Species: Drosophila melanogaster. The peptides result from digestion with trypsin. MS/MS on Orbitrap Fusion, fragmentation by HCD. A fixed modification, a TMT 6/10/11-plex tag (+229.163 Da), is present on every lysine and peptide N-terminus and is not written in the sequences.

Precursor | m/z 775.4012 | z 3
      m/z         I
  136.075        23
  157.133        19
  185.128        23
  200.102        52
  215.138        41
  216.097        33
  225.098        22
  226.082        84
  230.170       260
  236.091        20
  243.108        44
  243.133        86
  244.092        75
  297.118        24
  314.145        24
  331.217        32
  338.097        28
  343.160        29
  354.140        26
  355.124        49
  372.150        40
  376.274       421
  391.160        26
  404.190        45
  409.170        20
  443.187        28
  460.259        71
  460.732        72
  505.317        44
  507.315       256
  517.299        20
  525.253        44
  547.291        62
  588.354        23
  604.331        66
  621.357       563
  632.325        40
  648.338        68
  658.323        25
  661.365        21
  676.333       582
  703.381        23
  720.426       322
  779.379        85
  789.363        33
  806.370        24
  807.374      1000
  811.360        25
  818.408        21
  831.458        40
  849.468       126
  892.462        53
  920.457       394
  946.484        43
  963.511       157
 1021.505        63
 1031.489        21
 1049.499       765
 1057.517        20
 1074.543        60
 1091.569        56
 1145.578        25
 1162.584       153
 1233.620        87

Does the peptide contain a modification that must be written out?
Modifications to report: none.

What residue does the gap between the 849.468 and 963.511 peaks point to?
The distance between the peaks is 114.043, which fits the residue mass of asparagine (N), 114.043.

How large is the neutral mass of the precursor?
The calculation (m/z − 1.00728) × 3 returns 2323.182 Da.

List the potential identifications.
TESEMIELAQNEVNMK
Reliability: almost certain, 99%

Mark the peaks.
157.133 [internal LA-CO]; 185.128 [internal LA]; 200.102 [internal AQ]; 215.138 [internal IE-CO]; 216.097 [internal NE-CO]; 226.082 [internal NE-H2O]; 230.170 [tag ion]; 243.108 [internal QN]; 243.133 [internal IE]; 244.092 [internal NE]; 314.145 [internal AQN]; 331.217 [b1]; 343.160 [internal NEV]; 354.140 [internal QNE-H2O]; 372.150 [internal QNE]; 376.274 [y1]; 443.187 [internal AQNE]; 460.259 [b2]; 507.315 [y2]; 547.291 [b3]; 604.331 [y3-NH3]; 621.357 [y3]; 648.338 [a4]; 658.323 [b4-H2O]; 676.333 [b4]; 720.426 [y4]; 779.379 [a5]; 789.363 [b5-H2O]; 807.374 [b5]; 831.458 [y5-H2O]; 849.468 [y5]; 892.462 [a6]; 920.457 [b6]; 946.484 [y6-NH3]; 963.511 [y6]; 1021.505 [a7]; 1031.489 [b7-H2O]; 1049.499 [b7]; 1074.543 [y7-NH3]; 1091.569 [y7]; 1145.578 [y8-NH3]; 1162.584 [b8]; 1233.620 [b9]

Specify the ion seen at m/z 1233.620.
m/z 1233.620, ion b9, the first 9 residues (TESEMIELA), charge 1+.